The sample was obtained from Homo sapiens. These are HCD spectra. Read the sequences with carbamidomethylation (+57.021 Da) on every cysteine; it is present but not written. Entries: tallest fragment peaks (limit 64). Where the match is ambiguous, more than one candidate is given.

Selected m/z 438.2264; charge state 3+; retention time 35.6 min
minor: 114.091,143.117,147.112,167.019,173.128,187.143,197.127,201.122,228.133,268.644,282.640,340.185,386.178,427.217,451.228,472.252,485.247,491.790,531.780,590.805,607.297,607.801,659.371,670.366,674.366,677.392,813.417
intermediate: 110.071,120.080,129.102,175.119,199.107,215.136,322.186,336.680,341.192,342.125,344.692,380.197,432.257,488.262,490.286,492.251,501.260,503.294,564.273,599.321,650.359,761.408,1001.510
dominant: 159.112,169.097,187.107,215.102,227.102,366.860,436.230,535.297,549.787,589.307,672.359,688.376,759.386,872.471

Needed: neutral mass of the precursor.
1311.657 Da, the result of (m/z minus 1.00728) times 3.

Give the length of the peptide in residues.
A total of 11 residues.

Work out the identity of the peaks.
y1 +R = 175.12; y2 +F = 322.19; y3 +N = 436.23; y4 +V = 535.30; y5 +H = 672.36; y5 2+ = 336.68; y6 +S = 759.39; y6 2+ = 380.20; y7 +I = 872.47; y8 +E = 1001.51; y8 2+ = 501.26; y9 2+ +P = 549.79; y9 3+ = 366.86; y10 2+ +D = 607.30; b2 +VD = 215.10; y8-H2O 2+ = 492.25; a2 = 187.11; int(IS-CO) = 173.13; int(PE-CO) = 199.11; int(IS) = 201.12; int(PE) = 227.10; int(PEI) = 340.19; int(PEIS) = 427.22; int(PEISH) = 564.27; immonium H = 110.07; immonium F = 120.08; y10 2+ M+1 = 607.80

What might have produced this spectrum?
1. VDPEISHVNFR (99%)